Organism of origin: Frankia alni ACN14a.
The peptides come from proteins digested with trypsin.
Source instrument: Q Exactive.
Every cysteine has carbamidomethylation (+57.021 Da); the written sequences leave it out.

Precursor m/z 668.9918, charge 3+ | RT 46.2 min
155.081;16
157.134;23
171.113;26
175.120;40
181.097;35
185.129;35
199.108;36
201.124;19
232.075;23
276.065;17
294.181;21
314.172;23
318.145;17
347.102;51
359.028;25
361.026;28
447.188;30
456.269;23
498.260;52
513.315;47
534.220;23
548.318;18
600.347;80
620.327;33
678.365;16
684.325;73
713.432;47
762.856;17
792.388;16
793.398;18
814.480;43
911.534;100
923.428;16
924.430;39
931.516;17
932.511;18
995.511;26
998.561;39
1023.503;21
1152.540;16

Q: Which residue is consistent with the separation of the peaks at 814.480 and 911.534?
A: Delta = 97.054; match: proline (P) (residue mass 97.053).

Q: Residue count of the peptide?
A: Peptide length = 18 residues.

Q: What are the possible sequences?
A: ACDITPGYESPTISPLQR 0.99

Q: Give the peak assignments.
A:
y1: 175.12
b2: 232.08
internal-PGY: 318.15
b3: 347.10
internal-PGYE: 447.19
y8^2: 456.27
y4: 513.32
internal-PGYES: 534.22
y5: 600.35
y6: 713.43
y7: 814.48
y8: 911.53
y9: 998.56

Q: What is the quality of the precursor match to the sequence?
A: The m/z calculates to 668.9947, so the error is -4.3 ppm.

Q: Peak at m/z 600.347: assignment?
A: Peak at m/z 600.347, assigned y5: the last 5 residues (SPLQR), charge 1+.

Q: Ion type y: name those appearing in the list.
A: y1, y4, y5, y6, y7, y8 and y9.

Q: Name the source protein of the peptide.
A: ATP phosphoribosyltransferase (hisG, Q0RBH3), residues 227 to 244.